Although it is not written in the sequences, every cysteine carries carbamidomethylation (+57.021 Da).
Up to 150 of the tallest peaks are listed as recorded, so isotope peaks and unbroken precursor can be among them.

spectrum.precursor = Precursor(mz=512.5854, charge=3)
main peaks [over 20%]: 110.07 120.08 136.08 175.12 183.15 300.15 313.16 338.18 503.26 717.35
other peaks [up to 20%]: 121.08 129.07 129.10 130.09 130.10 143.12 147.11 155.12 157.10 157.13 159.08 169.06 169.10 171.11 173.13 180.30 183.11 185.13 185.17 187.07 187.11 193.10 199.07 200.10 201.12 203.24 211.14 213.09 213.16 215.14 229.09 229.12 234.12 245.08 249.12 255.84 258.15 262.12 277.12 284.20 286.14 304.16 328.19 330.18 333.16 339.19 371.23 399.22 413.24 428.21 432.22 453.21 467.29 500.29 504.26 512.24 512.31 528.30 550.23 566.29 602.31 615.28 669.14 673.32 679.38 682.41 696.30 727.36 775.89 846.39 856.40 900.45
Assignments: F immonium 120.08, F immonium iso1 121.08, y1 175.12, a2 234.12, b2 262.12, internal-DVA 286.14, y2 304.16, b3 333.16, internal-VAQE 428.21, y3 432.22, y4 503.26, y4 iso1 504.26, y6 717.35, y7 846.39
Suggested sequence: NFAPIFEDVAQER
Confidence: 99%
Mods: none; Error: -4.7 ppm; Backbone bonds with an ion: 8 of 12; From protein: Thioredoxin 2 (trxC, P0AGG6); Residues: 69-81; Species: Escherichia coli; Order taken from the database: N1-F2, P4-F6, D8-V9

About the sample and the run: This sample is of Escherichia coli origin. Proteolytic enzyme: trypsin. Setup: Q Exactive Plus, HCD.